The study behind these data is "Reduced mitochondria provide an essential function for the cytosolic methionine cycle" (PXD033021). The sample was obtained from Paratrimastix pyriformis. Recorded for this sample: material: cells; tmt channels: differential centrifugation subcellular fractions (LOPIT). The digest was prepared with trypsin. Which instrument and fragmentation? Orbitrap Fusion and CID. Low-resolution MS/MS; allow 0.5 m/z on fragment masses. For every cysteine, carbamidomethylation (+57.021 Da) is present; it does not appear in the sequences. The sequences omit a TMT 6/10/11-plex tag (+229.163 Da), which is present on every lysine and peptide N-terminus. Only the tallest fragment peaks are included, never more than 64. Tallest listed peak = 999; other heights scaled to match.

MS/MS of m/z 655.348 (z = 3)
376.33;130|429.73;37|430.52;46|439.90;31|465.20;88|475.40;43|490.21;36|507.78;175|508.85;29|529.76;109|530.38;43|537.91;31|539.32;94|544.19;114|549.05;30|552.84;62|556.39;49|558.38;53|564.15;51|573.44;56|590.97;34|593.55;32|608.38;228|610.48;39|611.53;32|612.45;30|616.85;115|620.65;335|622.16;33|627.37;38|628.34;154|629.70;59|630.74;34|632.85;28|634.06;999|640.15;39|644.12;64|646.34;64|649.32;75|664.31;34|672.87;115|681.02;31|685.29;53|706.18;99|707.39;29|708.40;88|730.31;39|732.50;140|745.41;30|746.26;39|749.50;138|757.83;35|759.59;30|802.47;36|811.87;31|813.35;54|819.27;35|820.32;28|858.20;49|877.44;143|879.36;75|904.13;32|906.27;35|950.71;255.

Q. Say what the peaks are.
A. 620.65 = y6, 749.50 = y7 +E, 877.44 = y8 +Q, 507.78 = y9++ +H, 616.85 = y11++ +FA, 732.50 = b4, 950.71 = b6 +FA, 708.40 = b10++

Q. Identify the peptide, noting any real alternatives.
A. {"IFLEFAHQEAVM[Oxidation]AGR": "firm, 99%"}

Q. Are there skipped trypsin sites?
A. Missed sites: 0.

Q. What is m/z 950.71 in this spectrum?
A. The annotation at m/z 950.71 is b6, which stands for the first 6 residues (IFLEFA), charge 1+.

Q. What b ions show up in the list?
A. b4, b6 and b10.